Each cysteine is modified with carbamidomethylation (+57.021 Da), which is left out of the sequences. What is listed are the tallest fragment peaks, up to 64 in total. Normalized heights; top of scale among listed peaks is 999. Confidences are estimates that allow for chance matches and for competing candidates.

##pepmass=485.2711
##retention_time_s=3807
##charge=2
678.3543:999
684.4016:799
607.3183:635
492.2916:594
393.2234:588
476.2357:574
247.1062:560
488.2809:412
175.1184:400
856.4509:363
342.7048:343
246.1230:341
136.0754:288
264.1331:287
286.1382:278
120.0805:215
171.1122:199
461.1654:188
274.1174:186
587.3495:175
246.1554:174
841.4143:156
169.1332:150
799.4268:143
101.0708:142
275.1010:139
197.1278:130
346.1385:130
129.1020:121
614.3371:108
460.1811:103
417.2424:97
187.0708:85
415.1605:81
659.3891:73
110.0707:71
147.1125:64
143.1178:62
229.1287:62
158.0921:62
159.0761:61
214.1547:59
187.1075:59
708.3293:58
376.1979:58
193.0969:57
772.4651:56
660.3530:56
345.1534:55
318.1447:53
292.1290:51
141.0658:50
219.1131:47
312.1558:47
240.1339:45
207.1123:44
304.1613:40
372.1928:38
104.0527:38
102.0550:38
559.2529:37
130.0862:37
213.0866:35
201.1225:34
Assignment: LGDPVALER
Confidence: almost certain, 99%
Molecular formula: C42H72N12O14
Calculated mass: 968.5291 Da
Mass error: -1.5 ppm
Matched intensity: 29%
Precursor neutral mass: 968.528 Da
Residues whose order the peaks leave open: none
Peaks accounted for:
684.4016 y6
488.2809 y4
175.1184 y1
856.4509 y8
342.7048 y6++
286.1382 b3
171.1122 b2
587.3495 y5
799.4268 y7
417.2424 y3
143.1178 a2
158.0921 y1-NH3
312.1558 internal-DPV
304.1613 y2
102.0550 imm E
Another precursor seems to contribute: QYADVFAR/2 at m/z 485.24, with y2 246.1554, b2 292.1290, y3 393.2234, y4 492.2916, y5 607.3183, y6 678.3543, y7 841.4143

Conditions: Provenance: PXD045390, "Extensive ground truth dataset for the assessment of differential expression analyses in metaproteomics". Digestion of the proteins employed trypsin. Run on Orbitrap Exploris 480, fragmented with HCD.